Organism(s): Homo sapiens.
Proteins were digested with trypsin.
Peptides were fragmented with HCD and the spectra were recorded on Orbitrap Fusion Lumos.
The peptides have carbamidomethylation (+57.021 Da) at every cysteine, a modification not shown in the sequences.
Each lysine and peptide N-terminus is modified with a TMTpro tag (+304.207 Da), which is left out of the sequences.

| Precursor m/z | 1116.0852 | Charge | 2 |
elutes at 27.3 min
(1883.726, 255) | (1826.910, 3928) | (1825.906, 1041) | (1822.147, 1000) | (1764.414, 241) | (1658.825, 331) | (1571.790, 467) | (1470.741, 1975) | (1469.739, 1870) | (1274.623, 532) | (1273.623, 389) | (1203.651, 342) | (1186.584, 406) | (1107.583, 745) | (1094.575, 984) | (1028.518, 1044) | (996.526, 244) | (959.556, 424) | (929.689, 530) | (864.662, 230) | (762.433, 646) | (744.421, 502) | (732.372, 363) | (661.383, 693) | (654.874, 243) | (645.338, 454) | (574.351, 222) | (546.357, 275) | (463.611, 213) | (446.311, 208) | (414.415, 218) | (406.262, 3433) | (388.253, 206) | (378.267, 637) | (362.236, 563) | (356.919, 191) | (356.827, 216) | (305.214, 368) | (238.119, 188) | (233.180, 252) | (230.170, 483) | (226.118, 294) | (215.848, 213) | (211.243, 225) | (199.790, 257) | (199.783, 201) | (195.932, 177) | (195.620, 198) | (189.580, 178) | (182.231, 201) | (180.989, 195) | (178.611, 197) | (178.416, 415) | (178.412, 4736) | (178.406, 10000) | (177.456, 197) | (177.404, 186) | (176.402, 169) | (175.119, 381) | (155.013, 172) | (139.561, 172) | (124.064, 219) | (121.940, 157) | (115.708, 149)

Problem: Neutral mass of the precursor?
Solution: Mass (neutral) 2230.156 Da, computed as (m/z − 1.00728) × 2.

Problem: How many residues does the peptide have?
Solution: It has 19 residues.

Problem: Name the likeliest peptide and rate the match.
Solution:
- TPASTPVSGTPQASPMIER 0.99

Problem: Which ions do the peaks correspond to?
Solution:
175.119 y1
645.338 y5
732.372 y6
1028.518 y9
1186.584 y11
1273.623 y12
1469.739 y14
1825.906 y18
406.262 b1
574.351 b3
661.383 b4
762.433 b5
1203.651 b10
744.421 b5-H2O
378.267 a1
546.357 a3
305.214 cleaved tag
1274.623 y12 M+1
1470.741 y14 M+1